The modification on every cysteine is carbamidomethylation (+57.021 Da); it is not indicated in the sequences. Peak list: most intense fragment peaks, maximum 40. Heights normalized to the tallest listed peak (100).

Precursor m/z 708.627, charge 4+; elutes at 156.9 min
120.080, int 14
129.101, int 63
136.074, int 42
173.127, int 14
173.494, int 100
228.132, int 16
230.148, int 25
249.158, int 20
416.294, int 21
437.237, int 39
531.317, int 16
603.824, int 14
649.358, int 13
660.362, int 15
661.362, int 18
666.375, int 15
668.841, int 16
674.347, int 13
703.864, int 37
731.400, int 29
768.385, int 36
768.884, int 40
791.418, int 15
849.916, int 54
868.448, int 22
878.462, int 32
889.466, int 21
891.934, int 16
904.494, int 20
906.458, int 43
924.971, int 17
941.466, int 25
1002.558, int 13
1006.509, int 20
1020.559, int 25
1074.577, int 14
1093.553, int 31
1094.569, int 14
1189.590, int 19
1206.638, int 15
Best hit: TKPPLEPGTVLYEAELSQFAEDIRK
Confidence in the match: 0.99
Molecular formula: C128H203N31O41
Share of listed intensity explained: 65%
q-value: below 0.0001
From protein: Protein Niban 1 (Niban1, Q3UW53)
Observed mass: 2830.479 Da
Peak labels:
- 120.080: immonium F
- 129.101: y1-H2O
- 136.074: immonium Y
- 230.148: b2
- 416.294: y3
- 437.237: internal-PPLE
- 531.317: y4
- 603.824: y10 2+
- 649.358: b6-NH3
- 660.362: y5
- 666.375: b6
- 703.864: y12 2+
- 731.400: y6
- 768.385: y13 2+
- 768.884: y13 2+ isotope
- 849.916: y14 2+
- 878.462: y7
- 906.458: y15 2+
- 1002.558: b10-H2O
- 1006.509: y17 2+
- 1020.559: b10
- 1093.553: y9
- 1189.590: y10-NH3
- 1206.638: y10

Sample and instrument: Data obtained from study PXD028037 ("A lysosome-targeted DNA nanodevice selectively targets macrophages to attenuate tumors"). Source organism: Mus musculus. Proteolysis was carried out with trypsin. Mass spectrometer: Orbitrap Fusion Lumos. Fragmentation method: HCD.